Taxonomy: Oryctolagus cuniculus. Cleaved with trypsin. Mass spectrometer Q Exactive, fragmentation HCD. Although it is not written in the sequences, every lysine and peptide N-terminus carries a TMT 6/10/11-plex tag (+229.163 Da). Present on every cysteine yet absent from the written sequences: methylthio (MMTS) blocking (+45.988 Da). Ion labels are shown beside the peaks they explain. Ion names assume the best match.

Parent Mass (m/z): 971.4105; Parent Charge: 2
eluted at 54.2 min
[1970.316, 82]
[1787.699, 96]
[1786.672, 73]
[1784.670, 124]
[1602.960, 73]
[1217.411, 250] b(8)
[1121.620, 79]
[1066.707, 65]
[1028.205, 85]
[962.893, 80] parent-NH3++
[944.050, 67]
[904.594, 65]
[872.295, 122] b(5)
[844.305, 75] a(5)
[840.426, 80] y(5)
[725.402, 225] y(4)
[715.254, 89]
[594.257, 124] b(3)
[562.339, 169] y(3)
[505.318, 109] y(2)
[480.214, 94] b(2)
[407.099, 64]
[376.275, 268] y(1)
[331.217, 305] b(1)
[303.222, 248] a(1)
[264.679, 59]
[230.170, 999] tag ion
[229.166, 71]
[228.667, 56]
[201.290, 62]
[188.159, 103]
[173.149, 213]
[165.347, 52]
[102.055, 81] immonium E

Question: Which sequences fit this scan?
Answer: TCNCETEDYGEK
P(correct): 0.99